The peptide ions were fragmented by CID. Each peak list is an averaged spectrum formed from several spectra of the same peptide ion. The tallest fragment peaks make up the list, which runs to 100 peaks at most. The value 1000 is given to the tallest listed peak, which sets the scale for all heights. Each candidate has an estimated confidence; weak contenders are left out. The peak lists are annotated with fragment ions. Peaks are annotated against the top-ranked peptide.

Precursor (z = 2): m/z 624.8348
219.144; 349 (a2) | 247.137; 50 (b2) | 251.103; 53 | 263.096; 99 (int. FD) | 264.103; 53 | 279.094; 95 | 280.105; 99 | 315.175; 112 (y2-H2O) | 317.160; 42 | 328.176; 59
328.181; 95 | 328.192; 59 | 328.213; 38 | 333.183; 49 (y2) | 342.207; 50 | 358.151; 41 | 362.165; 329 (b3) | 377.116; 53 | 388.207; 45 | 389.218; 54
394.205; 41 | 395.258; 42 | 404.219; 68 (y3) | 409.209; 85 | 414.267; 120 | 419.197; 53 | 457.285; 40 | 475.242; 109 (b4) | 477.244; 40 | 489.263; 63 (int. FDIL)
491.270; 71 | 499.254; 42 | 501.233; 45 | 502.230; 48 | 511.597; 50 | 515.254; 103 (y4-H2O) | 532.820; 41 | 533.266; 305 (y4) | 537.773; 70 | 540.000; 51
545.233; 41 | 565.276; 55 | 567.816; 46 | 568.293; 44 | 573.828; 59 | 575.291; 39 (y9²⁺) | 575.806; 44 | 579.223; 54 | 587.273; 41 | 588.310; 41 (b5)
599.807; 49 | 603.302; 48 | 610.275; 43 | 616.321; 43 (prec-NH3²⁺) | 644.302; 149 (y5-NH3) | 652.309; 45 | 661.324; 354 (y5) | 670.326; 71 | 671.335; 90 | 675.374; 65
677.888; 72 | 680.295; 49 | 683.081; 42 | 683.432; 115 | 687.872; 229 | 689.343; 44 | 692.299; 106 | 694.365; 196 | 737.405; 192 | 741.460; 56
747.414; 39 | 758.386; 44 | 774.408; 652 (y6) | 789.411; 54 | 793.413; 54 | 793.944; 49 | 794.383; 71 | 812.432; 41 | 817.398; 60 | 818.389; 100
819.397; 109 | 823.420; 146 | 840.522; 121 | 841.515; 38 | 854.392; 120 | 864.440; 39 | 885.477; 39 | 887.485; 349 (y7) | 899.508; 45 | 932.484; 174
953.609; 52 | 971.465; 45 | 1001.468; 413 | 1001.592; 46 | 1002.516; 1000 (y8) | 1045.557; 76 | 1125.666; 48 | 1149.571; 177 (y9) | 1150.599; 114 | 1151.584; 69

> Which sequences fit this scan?
* VFDILQEAWK: 99%

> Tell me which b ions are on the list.
b2, b3, b4 and b5.